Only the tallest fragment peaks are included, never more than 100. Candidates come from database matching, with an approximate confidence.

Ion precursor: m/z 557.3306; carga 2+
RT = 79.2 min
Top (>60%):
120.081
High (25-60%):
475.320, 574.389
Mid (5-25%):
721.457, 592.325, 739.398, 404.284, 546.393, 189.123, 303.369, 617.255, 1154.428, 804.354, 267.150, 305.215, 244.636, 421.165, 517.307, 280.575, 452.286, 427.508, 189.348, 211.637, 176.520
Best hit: [TMTpro]-VAVFFGGL, probability 0.99
Mass error: -7.9 ppm
Explained intensity: 60%
Protein match: Spliceosome RNA helicase DDX39B (DDX39B, Q13838)
Position in protein: 145-152
Taxon: Homo sapiens
Specificity: one end was not made by the enzyme
Annotated peaks:
  120.081 F immonium
  475.320 b(2)
  574.389 b(3)
  721.457 b(4)
  404.284 b(1)
  546.393 a(3)
  189.123 y(2)
  305.215 intact tag

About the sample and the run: Sample: Homo sapiens. Experimental condition: strain: LNCaP; material: nuclear lysate. Proteins were proteolysed with trypsin. MS2 spectra: HCD, acquired on Orbitrap Exploris 480.